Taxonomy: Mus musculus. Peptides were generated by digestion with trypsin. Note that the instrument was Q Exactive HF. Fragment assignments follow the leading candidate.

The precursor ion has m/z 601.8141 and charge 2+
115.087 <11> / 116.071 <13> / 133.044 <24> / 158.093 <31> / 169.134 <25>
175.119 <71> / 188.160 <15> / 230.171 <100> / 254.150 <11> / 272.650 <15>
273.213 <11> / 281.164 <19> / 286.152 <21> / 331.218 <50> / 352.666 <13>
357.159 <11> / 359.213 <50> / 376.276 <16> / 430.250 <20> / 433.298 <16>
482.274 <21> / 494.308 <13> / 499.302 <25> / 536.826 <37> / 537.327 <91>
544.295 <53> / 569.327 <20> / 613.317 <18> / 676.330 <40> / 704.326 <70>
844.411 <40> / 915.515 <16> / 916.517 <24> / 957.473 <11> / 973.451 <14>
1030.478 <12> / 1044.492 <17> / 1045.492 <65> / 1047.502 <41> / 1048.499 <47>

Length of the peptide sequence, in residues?
A total of 9 residues.

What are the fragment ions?
m/z 133.04: imm(C(cam))
m/z 158.09: y(1)-NH3
m/z 175.12: y(1)
m/z 230.17: tag ion
m/z 254.15: int(PVG)
m/z 286.15: y(3)-NH3
m/z 331.22: a(1)
m/z 357.16: int(C(+57.02)PV)
m/z 359.21: b(1)
m/z 430.25: b(2)
m/z 482.27: y(5)-NH3
m/z 499.30: y(5)
m/z 544.30: b(3)
m/z 676.33: a(4)
m/z 704.33: b(4)
m/z 844.41: y(8)
m/z 957.47: b(7)

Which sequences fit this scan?
(+229.16)-EANC(+57.02)PVGAR, probability 99%

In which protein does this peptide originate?
Collagen alpha-6(VI) chain (Col6a6, Q8C6K9), residues 1790 to 1798.

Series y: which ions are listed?
y1, y5 and y8.